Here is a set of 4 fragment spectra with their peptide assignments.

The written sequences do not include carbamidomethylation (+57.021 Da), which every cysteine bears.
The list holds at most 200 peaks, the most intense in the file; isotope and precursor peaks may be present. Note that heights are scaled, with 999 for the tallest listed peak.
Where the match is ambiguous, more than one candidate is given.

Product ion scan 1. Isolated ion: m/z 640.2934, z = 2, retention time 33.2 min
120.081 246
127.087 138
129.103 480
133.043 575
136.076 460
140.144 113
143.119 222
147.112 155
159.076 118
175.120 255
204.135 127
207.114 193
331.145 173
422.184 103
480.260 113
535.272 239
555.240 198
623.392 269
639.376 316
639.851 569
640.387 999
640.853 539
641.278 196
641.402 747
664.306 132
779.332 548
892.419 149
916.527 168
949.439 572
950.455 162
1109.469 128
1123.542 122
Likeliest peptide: GLCGLDELCSR (99%)
PTMs: only the fixed ones
Molecular formula: C50H86N16O19S2
Error: +2.0 ppm
Matched intensity: 35%
Assigned peaks: 133.043 immonium C(cam), 143.119 a2, 175.120 y1, 331.145 b3, 422.184 y3, 535.272 y4, 555.240 y9^2+, 664.306 y5, 779.332 y6, 892.419 y7, 949.439 y8, 1109.469 y9

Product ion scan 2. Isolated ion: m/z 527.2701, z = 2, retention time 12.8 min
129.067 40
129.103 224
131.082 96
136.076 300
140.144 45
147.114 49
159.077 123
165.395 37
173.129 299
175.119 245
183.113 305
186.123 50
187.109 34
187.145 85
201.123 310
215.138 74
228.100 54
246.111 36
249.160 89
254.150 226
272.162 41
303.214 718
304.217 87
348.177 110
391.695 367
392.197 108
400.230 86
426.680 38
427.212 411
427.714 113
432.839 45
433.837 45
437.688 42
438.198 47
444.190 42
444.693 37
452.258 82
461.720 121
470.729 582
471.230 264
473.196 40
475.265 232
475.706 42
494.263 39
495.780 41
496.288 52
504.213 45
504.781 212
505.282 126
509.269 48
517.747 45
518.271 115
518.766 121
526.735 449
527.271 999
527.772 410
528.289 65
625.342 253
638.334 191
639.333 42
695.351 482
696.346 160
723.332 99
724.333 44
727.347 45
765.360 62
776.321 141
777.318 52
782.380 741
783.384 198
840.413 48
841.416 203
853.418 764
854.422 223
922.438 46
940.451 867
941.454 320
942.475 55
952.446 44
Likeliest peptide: ISASGYGDKR (99%)
PTMs: none
Molecular formula: C44H72N14O16
Error: +0.5 ppm
Matched intensity: 75%
Assigned peaks: 131.082 int(SA-CO), 136.076 immonium Y, 159.077 int(SA), 173.129 a2, 175.119 y1, 183.113 b2-H2O, 201.123 b2, 228.100 int(SAS-H2O), 246.111 int(SAS), 254.150 b3-H2O, 272.162 b3, 303.214 y2, 304.217 y2 M+1, 348.177 y6^2+, 391.695 y7^2+, 392.197 y7^2+ M+1, 400.230 y3-H2O, 427.212 y8^2+, 427.714 y8^2+ M+1, 461.720 y9-H2O^2+, 470.729 y9^2+, 471.230 y9^2+ M+1, 475.265 y4, 518.271 p-H2O^2+, 527.271 p^2+, 527.772 p^2+ M+1, 638.334 y5, 639.333 y5 M+1, 695.351 y6, 765.360 y7-NH3, 782.380 y7, 783.384 y7 M+1, 853.418 y8, 854.422 y8 M+1, 922.438 y9-H2O, 940.451 y9, 941.454 y9 M+1

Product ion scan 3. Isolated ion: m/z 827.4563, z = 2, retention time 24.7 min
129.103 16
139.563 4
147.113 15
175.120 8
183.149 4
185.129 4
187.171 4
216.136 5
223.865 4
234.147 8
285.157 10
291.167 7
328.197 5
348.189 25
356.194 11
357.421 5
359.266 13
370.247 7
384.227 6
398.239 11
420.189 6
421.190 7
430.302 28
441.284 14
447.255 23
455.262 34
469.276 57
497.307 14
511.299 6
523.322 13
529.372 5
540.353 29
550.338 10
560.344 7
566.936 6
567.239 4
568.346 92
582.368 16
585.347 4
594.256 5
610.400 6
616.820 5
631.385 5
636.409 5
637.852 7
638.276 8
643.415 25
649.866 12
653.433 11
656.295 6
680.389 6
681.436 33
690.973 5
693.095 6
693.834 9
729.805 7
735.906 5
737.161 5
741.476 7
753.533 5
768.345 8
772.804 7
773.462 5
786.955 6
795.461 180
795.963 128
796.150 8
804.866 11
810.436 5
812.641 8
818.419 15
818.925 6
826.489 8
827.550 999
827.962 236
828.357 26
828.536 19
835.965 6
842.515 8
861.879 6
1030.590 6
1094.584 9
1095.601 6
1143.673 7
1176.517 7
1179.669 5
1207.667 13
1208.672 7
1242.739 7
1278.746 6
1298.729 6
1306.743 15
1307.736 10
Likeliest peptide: ALGNPARPM[+15.9949]VAIVGGSK (99%)
PTMs: oxidation on M9
Molecular formula: C71H124N22O21S
Error: -3.1 ppm
Matched intensity: 22%
Assigned peaks: 129.103 y1-H2O, 147.113 y1, 185.129 b2, 216.136 y2-H2O, 234.147 y2, 291.167 y3, 328.197 a4, 348.189 y4, 356.194 b4, 447.255 y5, 560.344 y6, 631.385 y7, 649.866 y13^2+, 680.389 b7, 795.461 p-CH4SO^2+, 795.963 p-CH4SO^2+ M+1, 1030.590 b11-CH4SO, 1094.584 b11, 1143.673 b12-CH4SO, 1179.669 a12, 1207.667 b12, 1208.672 b12 M+1, 1242.739 b13-CH4SO, 1278.746 a13, 1298.729 y13, 1306.743 b13, 1307.736 b13 M+1

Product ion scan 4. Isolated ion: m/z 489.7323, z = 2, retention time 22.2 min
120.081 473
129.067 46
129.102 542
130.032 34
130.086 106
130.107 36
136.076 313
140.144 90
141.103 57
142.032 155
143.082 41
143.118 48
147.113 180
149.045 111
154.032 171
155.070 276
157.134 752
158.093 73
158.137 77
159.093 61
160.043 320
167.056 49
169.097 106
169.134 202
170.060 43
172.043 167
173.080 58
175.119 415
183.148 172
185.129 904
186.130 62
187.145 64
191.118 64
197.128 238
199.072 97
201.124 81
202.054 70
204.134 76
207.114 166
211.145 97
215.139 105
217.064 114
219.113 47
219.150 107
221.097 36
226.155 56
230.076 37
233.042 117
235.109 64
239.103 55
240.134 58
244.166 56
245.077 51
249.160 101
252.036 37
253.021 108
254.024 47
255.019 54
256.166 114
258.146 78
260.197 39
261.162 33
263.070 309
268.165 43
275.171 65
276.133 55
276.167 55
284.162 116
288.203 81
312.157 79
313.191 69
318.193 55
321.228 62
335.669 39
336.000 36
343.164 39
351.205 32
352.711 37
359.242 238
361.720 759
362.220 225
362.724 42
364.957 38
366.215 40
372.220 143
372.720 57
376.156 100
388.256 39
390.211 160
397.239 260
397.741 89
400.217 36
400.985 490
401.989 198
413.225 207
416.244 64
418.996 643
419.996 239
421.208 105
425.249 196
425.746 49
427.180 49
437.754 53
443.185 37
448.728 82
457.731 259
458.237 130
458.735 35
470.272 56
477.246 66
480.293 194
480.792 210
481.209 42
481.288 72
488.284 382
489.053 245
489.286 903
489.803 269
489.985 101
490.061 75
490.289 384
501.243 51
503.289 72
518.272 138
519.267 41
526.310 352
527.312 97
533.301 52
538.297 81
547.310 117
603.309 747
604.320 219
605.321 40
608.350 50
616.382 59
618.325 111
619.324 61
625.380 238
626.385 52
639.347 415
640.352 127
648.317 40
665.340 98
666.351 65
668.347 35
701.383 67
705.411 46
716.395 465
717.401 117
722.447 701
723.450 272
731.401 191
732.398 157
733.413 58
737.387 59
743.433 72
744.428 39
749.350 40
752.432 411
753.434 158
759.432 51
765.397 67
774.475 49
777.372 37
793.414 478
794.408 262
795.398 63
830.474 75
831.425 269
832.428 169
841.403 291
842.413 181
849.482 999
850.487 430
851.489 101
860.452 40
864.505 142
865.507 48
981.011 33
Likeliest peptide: M[+15.9949]DLDEAIR (90%)
PTMs: oxidation on M1
Molecular formula: C39H67N11O16S
Error: +1.3 ppm
Matched intensity: 13%
Assigned peaks: 158.093 y1-NH3, 175.119 y1, 199.072 b2-CH4SO, 263.070 b2, 288.203 y2, 312.157 b3-CH4SO, 359.242 y3, 376.156 b3, 457.731 p-CH4SO^2+, 458.237 p-CH4SO^2+ M+1, 458.735 p-CH4SO^2+ M+2, 470.272 y4-H2O, 603.309 y5, 716.395 y6, 717.401 y6 M+1, 831.425 y7, 832.428 y7 M+1

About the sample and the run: Enzymatic digestion was performed using trypsin. Fragmentation by HCD; spectra measured on LTQ Orbitrap Elite.